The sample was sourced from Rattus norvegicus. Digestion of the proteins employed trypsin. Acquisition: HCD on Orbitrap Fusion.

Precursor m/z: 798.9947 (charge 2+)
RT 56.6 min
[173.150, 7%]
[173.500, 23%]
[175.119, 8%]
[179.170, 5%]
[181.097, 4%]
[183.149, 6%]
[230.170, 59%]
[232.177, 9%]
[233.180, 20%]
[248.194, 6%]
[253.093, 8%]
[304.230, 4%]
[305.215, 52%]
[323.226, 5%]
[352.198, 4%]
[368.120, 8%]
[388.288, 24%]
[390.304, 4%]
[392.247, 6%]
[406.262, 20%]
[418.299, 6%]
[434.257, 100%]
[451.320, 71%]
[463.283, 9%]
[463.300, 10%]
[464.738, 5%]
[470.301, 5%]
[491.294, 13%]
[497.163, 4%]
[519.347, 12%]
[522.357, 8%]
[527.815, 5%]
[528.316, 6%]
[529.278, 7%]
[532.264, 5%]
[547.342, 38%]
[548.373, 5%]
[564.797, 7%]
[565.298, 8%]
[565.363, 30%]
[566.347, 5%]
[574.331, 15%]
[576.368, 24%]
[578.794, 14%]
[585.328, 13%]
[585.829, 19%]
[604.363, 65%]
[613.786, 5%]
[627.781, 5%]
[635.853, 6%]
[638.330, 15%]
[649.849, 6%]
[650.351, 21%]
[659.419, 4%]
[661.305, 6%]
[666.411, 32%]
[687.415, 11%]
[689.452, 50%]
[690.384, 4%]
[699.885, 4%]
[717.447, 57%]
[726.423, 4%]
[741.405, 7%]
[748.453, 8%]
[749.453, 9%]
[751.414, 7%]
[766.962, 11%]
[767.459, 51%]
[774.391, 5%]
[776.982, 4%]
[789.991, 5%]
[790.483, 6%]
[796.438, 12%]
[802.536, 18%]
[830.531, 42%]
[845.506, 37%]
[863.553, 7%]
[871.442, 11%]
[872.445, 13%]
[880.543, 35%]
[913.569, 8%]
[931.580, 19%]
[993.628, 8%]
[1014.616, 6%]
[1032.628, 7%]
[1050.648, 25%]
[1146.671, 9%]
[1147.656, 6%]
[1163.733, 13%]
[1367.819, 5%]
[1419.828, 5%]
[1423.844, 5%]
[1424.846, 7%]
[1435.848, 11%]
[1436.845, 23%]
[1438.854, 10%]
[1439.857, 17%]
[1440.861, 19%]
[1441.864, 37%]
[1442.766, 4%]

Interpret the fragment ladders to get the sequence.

The precursor, m/z 798.9947 with charge state 2+, has neutral mass 1595.975 Da.

From the C-terminus, the y series, with water plus one proton (19.018) as its origin:
y1 451.320: +432.302 = K(+304.21)
y2 565.363: +114.043 = N
y3 666.411: +101.048 = T
y4 767.459: +101.048 = T
y5 880.543: +113.084 = L/I
y6 993.628: +113.085 = L/I
y7 1050.648: +57.020 = G
y8 1163.733: +113.085 = L/I
Gap between the last y ion and the whole peptide (MH+): 433.25 = E with the terminal +304.21

b series (read from the N-terminus; start 1.007, a proton):
b1 434.257: +433.250 = E with the terminal +304.21
b2 547.342: +113.085 = L/I
b3 604.363: +57.021 = G
b4 717.447: +113.084 = L/I
b5 830.531: +113.084 = L/I
b6 931.580: +101.049 = T
b7 1032.628: +101.048 = T
b8 1146.671: +114.043 = N
Gap from the last b ion to MH+ - H2O: 432.30 = K(+304.21)

Match: [TMTpro]-EIGILTTNK[TMTpro], calculated mass 1595.974 Da. The masses do not tell L from I, so that choice is not read from the ladders.

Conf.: 99%
Peak annotations:
434.257 → b1
451.320 → y1
604.363 → b3
717.447 → b4
305.215 → cleaved tag
767.459 → y4
689.452 → a4
830.531 → b5
547.342 → b2
880.543 → y5
666.411 → y3
565.363 → y2
1050.648 → y7
576.368 → a3
406.262 → a1
931.580 → b6
802.536 → a5
1163.733 → y8
519.347 → a2
1146.671 → b8
749.453 → y4-H2O
913.569 → b6-H2O
993.628 → y6
1032.628 → b7
1014.616 → b7-H2O
790.483 → precursor-NH3 2+
789.991 → precursor-H2O 2+